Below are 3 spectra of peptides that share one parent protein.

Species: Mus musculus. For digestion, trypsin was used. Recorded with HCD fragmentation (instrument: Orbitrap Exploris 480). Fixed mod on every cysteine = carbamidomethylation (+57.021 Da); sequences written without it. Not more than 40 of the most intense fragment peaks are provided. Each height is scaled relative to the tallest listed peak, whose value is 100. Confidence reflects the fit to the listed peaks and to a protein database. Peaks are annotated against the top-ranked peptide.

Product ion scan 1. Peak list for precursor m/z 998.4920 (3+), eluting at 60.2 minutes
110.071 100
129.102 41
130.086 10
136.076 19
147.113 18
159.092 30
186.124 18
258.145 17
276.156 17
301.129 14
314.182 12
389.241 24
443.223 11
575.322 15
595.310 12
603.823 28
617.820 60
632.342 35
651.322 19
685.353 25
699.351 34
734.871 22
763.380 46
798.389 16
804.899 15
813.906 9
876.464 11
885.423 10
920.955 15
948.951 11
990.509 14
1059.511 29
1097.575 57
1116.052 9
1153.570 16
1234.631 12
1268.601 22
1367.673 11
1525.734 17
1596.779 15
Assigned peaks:
mz,ion
147.113,y1 +K
276.156,y2 +E
389.241,y3 +L
575.322,y4 +W
632.342,y5 +G
763.380,y6 +M
876.464,y7 +I
990.509,y8 +N
1153.570,y9 +Y
1268.601,y10 +D
1367.673,y11 +V
1596.779,y14 +AGT
948.951,y16²⁺ +HY
186.124,b2 +GK
314.182,b3 +Q
443.223,b4 +E
651.322,b6 +AH
798.389,b7 +F
885.423,b8 +S
1097.575,b10 +LV
1234.631,b11 +H
617.820,b11²⁺
699.351,b12²⁺ +Y
734.871,b13²⁺ +A
813.906,b15²⁺ +GT
920.955,b17²⁺ +VD
1059.511,b19²⁺ +YN
1116.052,b20²⁺ +I
129.102,y1-H2O
130.086,y1-NH3
258.145,y2-H2O
804.899,b15-H2O²⁺
301.129,internal HY
110.071,immonium H
136.076,immonium Y
159.092,immonium W
Sequence: GKQEAHFSLVHYAGTVDYNIMGWLEK
Confidence: very strong

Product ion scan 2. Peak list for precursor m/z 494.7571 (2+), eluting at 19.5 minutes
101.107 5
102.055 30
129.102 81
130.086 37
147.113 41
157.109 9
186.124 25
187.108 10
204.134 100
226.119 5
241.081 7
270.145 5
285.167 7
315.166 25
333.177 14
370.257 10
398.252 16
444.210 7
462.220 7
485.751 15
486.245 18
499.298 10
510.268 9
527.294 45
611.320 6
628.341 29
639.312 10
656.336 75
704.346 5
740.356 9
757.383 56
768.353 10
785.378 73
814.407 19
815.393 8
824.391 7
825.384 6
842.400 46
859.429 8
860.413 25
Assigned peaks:
mz,ion
147.113,y1 +K
204.134,y2 +G
333.177,y3 +E
462.220,y4 +E
704.346,y6 +LE
285.167,b2 +RQ
398.252,b3 +L
527.294,b4 +E
656.336,b5 +E
785.378,b6 +E
842.400,b7 +G
129.102,y1-H2O
130.086,y1-NH3
186.124,y2-H2O
187.108,y2-NH3
315.166,y3-H2O
444.210,y4-H2O
510.268,b4-NH3
639.312,b5-NH3
768.353,b6-NH3
824.391,b7-H2O
370.257,a3
499.298,a4
628.341,a5
757.383,a6
814.407,a7
485.751,parent-H2O²⁺
486.245,parent-NH3²⁺
101.107,immonium K
102.055,immonium E
Sequence: RQLEEEGK
Confidence: very strong

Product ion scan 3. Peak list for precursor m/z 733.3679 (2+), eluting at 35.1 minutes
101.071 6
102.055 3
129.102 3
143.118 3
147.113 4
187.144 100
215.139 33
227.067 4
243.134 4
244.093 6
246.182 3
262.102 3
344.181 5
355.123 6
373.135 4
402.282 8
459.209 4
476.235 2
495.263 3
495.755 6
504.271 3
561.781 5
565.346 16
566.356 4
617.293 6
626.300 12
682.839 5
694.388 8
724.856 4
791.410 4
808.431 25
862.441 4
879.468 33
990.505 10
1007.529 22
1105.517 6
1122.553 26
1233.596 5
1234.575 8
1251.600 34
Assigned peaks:
mz,ion
147.113,y1 +K
246.182,y2 +V
402.282,y3 +R
565.346,y4 +Y
694.388,y5 +E
808.431,y6 +N
879.468,y7 +A
1007.529,y8 +Q
504.271,y8²⁺
1122.553,y9 +D
561.781,y9²⁺
1251.600,y10 +E
626.300,y10²⁺
682.839,y11²⁺ +L
215.139,b2 +TL
344.181,b3 +E
459.209,b4 +D
129.102,y1-H2O
791.410,y6-NH3
862.441,y7-NH3
990.505,y8-NH3
495.263,y8-H2O²⁺
495.755,y8-NH3²⁺
1105.517,y9-NH3
1233.596,y10-H2O
1234.575,y10-NH3
617.293,y10-H2O²⁺
187.144,a2
724.856,parent-NH3²⁺
243.134,internal LE
244.093,internal DQ
355.123,internal EDQ-H2O
373.135,internal EDQ
101.071,immonium Q
102.055,immonium E
Sequence: TLEDQANEYRVK
Confidence: very strong

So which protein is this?
Myosin-6 (Myh6, Q02566).